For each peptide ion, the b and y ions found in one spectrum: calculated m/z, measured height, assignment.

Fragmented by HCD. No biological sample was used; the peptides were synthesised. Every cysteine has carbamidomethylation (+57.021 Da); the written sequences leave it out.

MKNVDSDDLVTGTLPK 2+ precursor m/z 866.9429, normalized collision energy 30
147.113 ... 0.120 (y1)
244.166 ... 1.000 (y2)
260.143 ... 0.360 (b2)
357.250 ... 0.110 (y3)
374.186 ... 0.410 (b3)
458.297 ... 0.040 (y4)
473.254 ... 0.170 (b4)
515.319 ... 0.120 (y5)
588.281 ... 0.180 (b5)
616.366 ... 0.360 (y6)
715.435 ... 0.120 (y7)
790.340 ... 0.050 (b7)
801.423 ... 0.200 (y15++)
828.519 ... 0.130 (y8)
905.367 ... 0.070 (b8)
943.546 ... 0.060 (y9)
1018.451 ... 0.070 (b9)
1058.573 ... 0.090 (y10)
1117.519 ... 0.130 (b10)
1145.605 ... 0.320 (y11)
1218.567 ... 0.040 (b11)
1260.632 ... 0.570 (y12)
1359.700 ... 0.310 (y13)
1376.636 ... 0.050 (b13)
1473.743 ... 0.410 (y14)
1489.720 ... 0.060 (b14)

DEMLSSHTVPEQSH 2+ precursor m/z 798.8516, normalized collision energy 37
156.077 ... 1.000 (y1)
243.109 ... 0.310 (y2)
245.077 ... 0.740 (b2)
371.167 ... 0.070 (y3)
376.117 ... 0.230 (b3)
489.201 ... 0.030 (b4)
500.210 ... 0.050 (y4)
597.263 ... 0.670 (y5)
696.331 ... 0.080 (y6)
797.379 ... 0.050 (y7)
800.324 ... 0.070 (b7)
901.372 ... 0.100 (b8)
934.438 ... 0.040 (y8)
1000.440 ... 0.040 (b9)
1108.502 ... 0.040 (y10)

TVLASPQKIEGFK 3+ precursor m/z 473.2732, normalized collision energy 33
147.113 ... 0.200 (y1)
201.123 ... 0.510 (b2)
294.181 ... 0.050 (y2)
314.207 ... 0.030 (b3)
351.203 ... 0.150 (y3)
425.245 ... 0.030 (y7++)
473.771 ... 1.000 (y8++)
480.245 ... 0.120 (y4)
517.287 ... 0.660 (y9++)
552.806 ... 0.210 (y10++)
593.329 ... 0.140 (y5)
609.348 ... 0.550 (y11++)
658.882 ... 0.040 (y12++)
721.424 ... 0.210 (y6)
849.483 ... 0.100 (y7)
946.536 ... 0.320 (y8)
1033.568 ... 0.140 (y9)
1104.605 ... 0.060 (y10)